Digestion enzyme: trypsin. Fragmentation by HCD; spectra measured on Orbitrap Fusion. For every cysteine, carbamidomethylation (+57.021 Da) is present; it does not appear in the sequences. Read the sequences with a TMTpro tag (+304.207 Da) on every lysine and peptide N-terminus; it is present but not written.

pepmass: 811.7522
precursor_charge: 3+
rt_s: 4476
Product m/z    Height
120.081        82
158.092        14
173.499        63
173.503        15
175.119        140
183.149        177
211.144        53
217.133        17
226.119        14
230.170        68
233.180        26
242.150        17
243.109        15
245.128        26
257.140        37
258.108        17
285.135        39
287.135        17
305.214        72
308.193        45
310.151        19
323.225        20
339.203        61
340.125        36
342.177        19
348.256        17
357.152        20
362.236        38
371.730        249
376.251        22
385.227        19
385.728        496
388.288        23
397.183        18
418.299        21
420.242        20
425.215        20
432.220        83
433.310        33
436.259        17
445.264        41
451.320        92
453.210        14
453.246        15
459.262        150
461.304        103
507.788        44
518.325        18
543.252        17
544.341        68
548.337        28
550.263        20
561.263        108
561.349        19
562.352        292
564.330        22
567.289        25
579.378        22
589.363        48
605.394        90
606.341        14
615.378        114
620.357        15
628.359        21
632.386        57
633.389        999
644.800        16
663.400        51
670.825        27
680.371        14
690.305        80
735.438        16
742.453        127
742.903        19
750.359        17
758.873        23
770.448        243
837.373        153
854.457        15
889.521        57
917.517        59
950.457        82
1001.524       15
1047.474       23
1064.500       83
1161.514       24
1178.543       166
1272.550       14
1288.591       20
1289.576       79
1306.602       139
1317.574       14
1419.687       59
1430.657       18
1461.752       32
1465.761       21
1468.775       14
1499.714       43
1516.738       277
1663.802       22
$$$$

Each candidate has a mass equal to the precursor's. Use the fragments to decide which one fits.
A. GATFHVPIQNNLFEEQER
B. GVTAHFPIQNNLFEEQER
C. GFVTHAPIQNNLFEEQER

Candidate B. Compare the matched b and y ions: 19 for A, 25 for B and 19 for C.

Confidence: confident, 99%
Interpreted peaks: 633.389 -> b4 | 385.728 -> b5^2+ | 562.352 -> b3 | 1516.738 -> y12 | 770.448 -> b5 | 183.149 -> PI-28 internal | 1178.543 -> y9 | 837.373 -> y6 | 459.262 -> b6^2+ | 175.119 -> y1 | 1306.602 -> y10 | 742.453 -> a5 | 615.378 -> b4-18 | 561.263 -> y4 | 461.304 -> b2 | 605.394 -> a4 | 432.220 -> y3 | 1064.500 -> y8 | 950.457 -> y7 | 120.081 -> imm(F) | 690.305 -> y5 | 1289.576 -> y10-17 | 305.214 -> whole tag | 544.341 -> b3-18 | 339.203 -> PIQ internal | 917.517 -> b6 | 1419.687 -> y11 | 889.521 -> a6 | 211.144 -> PI internal | 507.788 -> b7^2+ | 1499.714 -> y12-17 | 285.135 -> HF internal | 362.236 -> b1 | 257.140 -> HF-28 internal | 433.310 -> a2 | 245.128 -> FP internal | 567.289 -> PIQNN internal | 1161.514 -> y9-17 | 758.873 -> y12^2+ | 1047.474 -> y8-17 | 1663.802 -> y13 | 564.330 -> b8^2+ | 628.359 -> b9^2+ | 1288.591 -> y10-18 | 357.152 -> QNN internal | 310.151 -> TAH internal | 342.177 -> NNL internal | 217.133 -> FP-28 internal | 287.135 -> y2-17 | 242.150 -> IQ internal | 543.252 -> y4-18 | 750.359 -> y12-17^2+ | 258.108 -> EQ internal | 644.800 -> y10-18^2+ | 1001.524 -> b15^2+ | 453.246 -> PIQN internal | 243.109 -> QN internal | 680.371 -> PIQNNL internal | 158.092 -> y1-17